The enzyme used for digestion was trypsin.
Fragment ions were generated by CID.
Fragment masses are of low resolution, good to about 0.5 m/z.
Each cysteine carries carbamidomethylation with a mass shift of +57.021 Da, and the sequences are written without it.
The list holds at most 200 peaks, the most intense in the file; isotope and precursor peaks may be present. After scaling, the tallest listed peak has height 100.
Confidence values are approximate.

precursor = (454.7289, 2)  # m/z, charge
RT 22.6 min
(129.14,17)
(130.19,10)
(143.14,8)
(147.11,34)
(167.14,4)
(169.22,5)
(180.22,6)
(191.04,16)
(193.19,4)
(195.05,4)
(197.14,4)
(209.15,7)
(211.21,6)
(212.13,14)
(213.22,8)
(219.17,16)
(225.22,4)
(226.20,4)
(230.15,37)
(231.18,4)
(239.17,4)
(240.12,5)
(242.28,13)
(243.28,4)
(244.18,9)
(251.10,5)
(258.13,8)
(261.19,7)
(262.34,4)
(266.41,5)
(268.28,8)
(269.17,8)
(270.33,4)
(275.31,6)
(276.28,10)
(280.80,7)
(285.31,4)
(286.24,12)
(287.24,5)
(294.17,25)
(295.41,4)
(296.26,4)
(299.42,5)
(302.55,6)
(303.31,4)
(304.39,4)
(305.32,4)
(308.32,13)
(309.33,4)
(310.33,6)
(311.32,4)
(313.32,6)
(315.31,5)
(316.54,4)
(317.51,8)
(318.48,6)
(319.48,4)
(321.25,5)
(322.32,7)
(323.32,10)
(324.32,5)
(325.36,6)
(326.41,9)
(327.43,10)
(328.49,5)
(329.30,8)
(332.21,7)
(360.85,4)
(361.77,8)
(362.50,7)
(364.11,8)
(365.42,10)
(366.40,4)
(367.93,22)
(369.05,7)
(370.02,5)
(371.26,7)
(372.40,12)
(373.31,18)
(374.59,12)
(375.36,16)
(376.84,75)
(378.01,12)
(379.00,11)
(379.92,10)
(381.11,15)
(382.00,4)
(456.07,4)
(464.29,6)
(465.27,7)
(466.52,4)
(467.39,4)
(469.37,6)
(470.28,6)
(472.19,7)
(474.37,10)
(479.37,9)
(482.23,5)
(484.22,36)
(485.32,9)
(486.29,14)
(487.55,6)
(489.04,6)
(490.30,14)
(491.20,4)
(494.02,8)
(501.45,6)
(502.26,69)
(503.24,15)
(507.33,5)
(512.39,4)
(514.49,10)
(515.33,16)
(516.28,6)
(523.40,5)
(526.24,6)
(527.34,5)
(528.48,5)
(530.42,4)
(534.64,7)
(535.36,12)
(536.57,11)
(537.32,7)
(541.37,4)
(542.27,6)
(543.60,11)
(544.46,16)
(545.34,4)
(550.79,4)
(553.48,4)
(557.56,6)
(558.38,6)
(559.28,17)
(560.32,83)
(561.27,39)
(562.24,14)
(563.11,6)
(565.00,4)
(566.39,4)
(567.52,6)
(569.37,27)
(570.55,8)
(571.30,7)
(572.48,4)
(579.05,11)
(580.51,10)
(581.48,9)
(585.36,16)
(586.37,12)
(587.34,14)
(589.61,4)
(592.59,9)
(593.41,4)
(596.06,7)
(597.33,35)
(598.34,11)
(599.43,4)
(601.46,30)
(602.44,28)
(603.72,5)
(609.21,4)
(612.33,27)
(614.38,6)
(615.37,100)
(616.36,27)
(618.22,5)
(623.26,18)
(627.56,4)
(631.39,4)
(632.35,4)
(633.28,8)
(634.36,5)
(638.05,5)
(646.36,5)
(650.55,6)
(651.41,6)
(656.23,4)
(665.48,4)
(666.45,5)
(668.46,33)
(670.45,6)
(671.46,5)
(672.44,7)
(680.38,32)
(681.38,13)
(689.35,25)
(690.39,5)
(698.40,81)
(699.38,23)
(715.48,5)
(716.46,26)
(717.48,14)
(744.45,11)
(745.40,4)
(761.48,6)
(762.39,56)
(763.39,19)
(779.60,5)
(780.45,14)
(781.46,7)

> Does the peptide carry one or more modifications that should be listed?
Yes, it carries oxidation on M6.

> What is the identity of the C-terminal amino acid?
Lysine (K)

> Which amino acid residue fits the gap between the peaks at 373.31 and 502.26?
Observed 128.95, residue mass 129.04, matched to glutamate (E).

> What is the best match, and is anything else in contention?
{"ERSELM[+15.9949]K": "highly likely"}

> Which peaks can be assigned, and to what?
y1-H2O (129.14); y1 (147.11); a2 (258.13); b2-NH3 (269.17); b2 (286.24); y2 (294.17); b3 (373.31); b4-H2O (484.22); b4-H2O M+1 (485.32); b4 (502.26); b4 M+1 (503.24); b5-H2O (597.33); b5 (615.37); b5 M+1 (616.36); y5 (623.26); b6 (762.39); b6 M+1 (763.39)

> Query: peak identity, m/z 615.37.
The peak at m/z 615.37 comes from b5, that is, the first 5 residues (ERSEL), charge 1+.

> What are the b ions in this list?
b2, b3, b4, b5 and b6.

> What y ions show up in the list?
y1, y2 and y5.

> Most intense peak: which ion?
The peak at m/z 615.37 is b5: the first 5 residues (ERSEL), charge 1+.